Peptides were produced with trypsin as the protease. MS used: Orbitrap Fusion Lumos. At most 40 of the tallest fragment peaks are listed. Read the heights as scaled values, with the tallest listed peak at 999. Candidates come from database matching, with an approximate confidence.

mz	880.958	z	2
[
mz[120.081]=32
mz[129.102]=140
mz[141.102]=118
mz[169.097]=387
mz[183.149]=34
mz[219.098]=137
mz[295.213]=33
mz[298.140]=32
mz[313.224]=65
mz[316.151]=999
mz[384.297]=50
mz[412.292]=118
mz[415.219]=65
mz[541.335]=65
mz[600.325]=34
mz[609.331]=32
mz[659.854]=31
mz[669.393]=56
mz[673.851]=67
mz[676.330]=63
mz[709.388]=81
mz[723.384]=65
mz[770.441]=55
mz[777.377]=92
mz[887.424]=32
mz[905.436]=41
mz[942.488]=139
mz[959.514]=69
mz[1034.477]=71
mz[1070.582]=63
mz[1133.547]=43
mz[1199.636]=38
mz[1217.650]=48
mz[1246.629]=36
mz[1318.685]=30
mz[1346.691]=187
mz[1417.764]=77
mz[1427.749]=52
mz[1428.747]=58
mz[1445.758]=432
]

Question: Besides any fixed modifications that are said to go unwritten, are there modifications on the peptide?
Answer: No reportable modification.

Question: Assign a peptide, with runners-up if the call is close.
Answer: KALVEQTGDKFEVPAE, high

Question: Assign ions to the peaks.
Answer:
y2+	219.098
y3+	316.151
y4+	415.219
b3+	313.224
b4+	412.292
b5+	541.335
b6+	669.393
b7+	770.441
b9+	942.488
b10+	1070.582
b11+	1217.650
b11++	609.331
b12+	1346.691
b12++	673.851
b13+	1445.758
b13++	723.384
y3-H2O+	298.140
b3-H2O+	295.213
b11-H2O+	1199.636
b11-H2O++	600.325
b13-H2O+	1427.749
b13-NH3+	1428.747
a4+	384.297
a13+	1417.764
int. PA-CO	141.102
int. PA	169.097
imm(F)	120.081

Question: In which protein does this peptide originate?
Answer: Dipeptidase (CTM62_11175, A0A2G9IDE7), residues 530 to 545 (not unique: other genes encoding it, 11).

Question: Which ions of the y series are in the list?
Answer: y2, y3 and y4.

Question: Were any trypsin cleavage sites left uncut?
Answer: Yes; the enzyme missed 2, after K1 and K10.

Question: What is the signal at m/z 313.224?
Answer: For m/z 313.224, the assignment is b3+: the first 3 residues (KAL), charge 1+.